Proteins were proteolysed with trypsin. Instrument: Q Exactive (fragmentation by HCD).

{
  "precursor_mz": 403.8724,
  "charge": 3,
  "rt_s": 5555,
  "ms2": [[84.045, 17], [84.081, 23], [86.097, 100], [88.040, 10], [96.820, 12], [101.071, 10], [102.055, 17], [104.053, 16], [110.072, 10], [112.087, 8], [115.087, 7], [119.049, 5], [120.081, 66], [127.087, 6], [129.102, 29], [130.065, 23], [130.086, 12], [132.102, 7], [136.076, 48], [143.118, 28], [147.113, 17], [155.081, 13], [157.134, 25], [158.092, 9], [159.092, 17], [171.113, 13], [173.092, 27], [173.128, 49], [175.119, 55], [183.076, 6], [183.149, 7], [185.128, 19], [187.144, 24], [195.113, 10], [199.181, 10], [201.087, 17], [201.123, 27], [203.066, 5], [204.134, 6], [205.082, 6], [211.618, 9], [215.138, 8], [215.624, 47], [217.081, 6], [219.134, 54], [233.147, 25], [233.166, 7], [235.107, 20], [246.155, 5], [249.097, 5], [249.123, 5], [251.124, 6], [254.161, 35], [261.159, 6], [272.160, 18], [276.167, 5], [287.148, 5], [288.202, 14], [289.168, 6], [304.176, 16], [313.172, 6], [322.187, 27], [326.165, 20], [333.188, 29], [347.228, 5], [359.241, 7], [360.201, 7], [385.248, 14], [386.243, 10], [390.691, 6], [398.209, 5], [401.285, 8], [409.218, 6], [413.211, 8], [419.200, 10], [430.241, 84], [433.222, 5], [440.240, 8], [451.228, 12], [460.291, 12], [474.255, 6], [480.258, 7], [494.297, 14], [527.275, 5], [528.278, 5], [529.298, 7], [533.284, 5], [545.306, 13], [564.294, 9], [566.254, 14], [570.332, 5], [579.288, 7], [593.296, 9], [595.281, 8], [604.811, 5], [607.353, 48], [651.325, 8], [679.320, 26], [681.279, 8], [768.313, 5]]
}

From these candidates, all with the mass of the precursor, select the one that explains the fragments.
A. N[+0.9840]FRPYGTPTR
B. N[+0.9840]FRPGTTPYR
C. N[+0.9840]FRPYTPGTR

Option: C; peptide: N[+0.9840]FRPYTPGTR. Per candidate, the matched b and y ions number 5 for A, 4 for B and 9 for C.

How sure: very high
Fragment annotation:
y1: 175.119
y2: 276.167
y3: 333.188
y4: 430.241
y4++: 215.624
y8++: 474.255
b3: 419.200
b5: 679.320
b6++: 390.691
y1-NH3: 158.092
y4-NH3: 413.211
a1: 88.040
a2: 235.107
a5: 651.325
int. FRPY: 564.294
immonium R-NH3: 112.087
immonium F: 120.081
immonium Y: 136.076